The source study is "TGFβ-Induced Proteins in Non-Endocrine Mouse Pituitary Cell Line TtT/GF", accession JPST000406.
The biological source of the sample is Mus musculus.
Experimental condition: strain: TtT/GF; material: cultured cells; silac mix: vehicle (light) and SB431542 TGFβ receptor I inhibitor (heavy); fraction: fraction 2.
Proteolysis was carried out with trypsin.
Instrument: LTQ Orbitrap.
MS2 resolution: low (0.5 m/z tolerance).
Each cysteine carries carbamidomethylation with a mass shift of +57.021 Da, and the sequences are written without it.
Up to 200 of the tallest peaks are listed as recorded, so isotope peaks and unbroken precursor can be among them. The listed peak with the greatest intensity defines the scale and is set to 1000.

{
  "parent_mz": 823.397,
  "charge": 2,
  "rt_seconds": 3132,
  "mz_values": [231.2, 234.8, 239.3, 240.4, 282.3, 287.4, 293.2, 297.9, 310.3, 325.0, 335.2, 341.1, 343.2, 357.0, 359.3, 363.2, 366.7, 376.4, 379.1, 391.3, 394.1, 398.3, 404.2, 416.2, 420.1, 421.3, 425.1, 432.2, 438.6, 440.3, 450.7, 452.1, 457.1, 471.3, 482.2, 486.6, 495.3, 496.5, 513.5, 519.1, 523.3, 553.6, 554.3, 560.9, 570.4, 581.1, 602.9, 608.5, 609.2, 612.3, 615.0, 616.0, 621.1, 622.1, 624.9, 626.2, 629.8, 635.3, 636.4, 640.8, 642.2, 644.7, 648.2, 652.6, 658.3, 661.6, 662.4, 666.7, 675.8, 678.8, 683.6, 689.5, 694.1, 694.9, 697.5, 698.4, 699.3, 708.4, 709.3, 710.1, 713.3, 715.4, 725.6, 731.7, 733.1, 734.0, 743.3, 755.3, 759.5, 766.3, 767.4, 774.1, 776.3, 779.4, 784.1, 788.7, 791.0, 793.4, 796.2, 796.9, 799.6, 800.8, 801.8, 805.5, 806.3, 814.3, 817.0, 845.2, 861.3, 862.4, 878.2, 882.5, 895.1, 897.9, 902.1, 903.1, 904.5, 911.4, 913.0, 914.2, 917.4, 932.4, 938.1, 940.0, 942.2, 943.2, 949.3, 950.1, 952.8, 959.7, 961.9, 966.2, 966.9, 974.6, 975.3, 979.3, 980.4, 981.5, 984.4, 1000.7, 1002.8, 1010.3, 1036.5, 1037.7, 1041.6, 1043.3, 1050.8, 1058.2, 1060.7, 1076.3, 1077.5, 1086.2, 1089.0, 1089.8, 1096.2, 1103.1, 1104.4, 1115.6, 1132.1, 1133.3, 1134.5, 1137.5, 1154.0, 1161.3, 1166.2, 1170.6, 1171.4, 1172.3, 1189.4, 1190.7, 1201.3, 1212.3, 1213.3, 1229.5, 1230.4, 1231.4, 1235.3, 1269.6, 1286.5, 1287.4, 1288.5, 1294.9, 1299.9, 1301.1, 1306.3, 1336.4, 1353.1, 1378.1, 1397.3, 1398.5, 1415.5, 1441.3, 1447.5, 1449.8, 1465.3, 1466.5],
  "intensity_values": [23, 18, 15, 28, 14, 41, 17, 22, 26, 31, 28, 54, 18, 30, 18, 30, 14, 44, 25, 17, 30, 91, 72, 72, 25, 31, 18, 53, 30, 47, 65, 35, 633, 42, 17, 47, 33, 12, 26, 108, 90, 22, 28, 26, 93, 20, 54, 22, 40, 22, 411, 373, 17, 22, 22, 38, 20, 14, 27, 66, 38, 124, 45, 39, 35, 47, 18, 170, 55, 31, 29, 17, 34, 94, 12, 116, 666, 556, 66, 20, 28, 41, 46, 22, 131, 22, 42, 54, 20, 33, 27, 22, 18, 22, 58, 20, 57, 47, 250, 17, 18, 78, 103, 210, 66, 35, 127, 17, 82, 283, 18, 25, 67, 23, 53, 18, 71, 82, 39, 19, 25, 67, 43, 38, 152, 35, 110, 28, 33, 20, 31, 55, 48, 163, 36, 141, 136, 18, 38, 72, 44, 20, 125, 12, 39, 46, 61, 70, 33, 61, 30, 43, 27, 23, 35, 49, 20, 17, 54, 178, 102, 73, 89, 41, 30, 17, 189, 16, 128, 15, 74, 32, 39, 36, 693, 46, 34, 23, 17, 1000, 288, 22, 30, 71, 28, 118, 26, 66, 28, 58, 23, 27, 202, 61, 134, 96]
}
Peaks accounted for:
457.1 → y3
733.1 → y5
862.4 → y6
949.3 → y7
1036.5 → y8
519.1 → y8 2+
1133.3 → y9
1230.4 → y10
1287.4 → y11
644.7 → y11 2+
1415.5 → y12
708.4 → y12 2+
784.1 → b8
1076.3 → b10
1189.4 → b11
1336.4 → b12
1465.3 → b13
699.3 → y12-H2O 2+
1058.2 → b10-H2O
1171.4 → b11-H2O
1447.5 → b13-H2O
734.0 → y5 13C
950.1 → y7 13C
1037.7 → y8 13C
1077.5 → b10 13C
1231.4 → y10 13C
1288.5 → y11 13C
1466.5 → b13 13C
Assignment: TEQGPPSSEYIFER[+6.0201] - high
Elemental formula: C66[13C]6H106N18O26 | Theoretical neutral mass: 1644.7727 Da | Cleavages seen: 12 of 13 | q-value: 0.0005 | Measured neutral mass: 1644.779 Da